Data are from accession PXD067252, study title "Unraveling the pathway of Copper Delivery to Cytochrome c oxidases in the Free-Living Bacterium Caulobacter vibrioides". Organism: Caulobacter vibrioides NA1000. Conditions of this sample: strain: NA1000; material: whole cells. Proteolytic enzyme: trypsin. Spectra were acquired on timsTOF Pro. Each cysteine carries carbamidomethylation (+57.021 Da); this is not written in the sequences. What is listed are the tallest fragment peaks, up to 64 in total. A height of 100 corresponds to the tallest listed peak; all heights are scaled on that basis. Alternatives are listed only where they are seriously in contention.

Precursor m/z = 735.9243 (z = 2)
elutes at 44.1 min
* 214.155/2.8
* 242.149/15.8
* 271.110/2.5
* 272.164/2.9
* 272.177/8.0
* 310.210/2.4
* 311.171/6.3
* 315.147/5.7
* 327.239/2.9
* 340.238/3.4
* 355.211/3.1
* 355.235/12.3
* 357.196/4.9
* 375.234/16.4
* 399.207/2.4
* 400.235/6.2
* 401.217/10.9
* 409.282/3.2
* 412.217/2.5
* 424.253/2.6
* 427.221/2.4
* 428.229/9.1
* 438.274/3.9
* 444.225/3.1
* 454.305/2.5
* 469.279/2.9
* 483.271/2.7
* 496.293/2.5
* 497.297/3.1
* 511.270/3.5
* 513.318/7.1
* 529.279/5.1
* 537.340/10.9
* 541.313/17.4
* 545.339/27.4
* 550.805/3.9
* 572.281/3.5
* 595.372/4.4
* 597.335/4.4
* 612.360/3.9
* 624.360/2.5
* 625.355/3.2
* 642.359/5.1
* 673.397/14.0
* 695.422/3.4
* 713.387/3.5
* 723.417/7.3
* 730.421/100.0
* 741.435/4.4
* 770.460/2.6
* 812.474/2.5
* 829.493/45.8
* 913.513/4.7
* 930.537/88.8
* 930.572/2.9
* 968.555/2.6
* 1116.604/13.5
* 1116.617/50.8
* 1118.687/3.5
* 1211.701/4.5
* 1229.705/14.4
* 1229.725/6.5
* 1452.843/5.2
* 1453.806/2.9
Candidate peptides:
  GAILWTVGQGLSLR [firm]
Monoisotopic mass: 1469.8354 Da
From protein: TonB-dependent outer membrane receptor (CCNA_01034, A0A0H3C8G9)
Protein positions: 753-766
Order not shown by the fragments: G1-I3, G10-L11, S12-R14
Marked peaks:
  214.155 a_3
  242.149 b_3
  327.239 a_4
  355.235 b_4
  357.196 y_7-NH3 2+
  375.234 y_3
  401.217 internal LWT
  444.225 internal WTVG
  513.318 a_5
  541.313 b_5
  545.339 y_5
  624.360 b_6-H2O
  642.359 b_6
  673.397 y_6
  713.387 y_7-NH3
  723.417 b_7-H2O
  730.421 y_7
  741.435 b_7
  812.474 y_8-NH3
  829.493 y_8
  913.513 y_9-NH3
  930.537 y_9
  1116.617 y_10
  1211.701 y_11-H2O
  1229.705 y_11